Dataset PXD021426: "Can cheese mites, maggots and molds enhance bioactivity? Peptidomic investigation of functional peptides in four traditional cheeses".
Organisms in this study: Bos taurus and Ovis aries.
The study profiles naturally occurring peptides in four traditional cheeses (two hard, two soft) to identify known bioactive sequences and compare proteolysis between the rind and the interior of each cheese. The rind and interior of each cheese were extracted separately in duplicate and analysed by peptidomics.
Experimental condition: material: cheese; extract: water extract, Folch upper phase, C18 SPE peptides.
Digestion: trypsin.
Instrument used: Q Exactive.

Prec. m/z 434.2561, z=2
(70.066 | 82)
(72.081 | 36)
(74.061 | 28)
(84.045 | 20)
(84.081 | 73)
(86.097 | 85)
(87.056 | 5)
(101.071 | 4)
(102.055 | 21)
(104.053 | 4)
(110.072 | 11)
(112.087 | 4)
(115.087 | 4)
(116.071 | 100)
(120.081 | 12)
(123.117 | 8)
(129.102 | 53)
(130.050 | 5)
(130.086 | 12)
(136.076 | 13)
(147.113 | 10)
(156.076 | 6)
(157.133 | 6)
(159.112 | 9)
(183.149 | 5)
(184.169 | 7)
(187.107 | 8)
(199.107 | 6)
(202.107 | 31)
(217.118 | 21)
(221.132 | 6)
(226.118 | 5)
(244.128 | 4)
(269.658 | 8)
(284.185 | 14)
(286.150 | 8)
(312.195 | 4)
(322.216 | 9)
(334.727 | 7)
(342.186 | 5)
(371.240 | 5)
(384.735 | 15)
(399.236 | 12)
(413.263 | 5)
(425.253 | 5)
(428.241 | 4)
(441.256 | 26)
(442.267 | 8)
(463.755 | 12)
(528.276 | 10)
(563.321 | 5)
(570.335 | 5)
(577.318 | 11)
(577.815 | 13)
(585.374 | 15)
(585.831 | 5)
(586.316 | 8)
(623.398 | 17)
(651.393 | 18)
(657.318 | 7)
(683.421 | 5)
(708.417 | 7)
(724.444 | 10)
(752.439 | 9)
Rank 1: RNAVPITP [0.95]
Formula: C38H66N12O11 | Monoisotopic mass: 866.4974 Da | Error: +0.3 ppm | Matched intensity: 48% | Neutral mass: 866.498 Da | Peptide ends: one end was not made by the enzyme | Residues the ladder does not order: R1-A3
What each peak is:
ion	m/z
y1	116.07
imm(L/I)	86.10
imm(P)	70.07
imm(V)	72.08
imm(T)	74.06
b4	441.26
y2	217.12
b6	651.39
a6	623.40
a7	724.44
b7	752.44
b5^2	269.66
y2-H2O	199.11
b4^2	221.13
imm(N)	87.06
a4	413.26
prec-H2O^2	425.25
b3	342.19
y3-H2O	312.20
imm(R-NH3)	112.09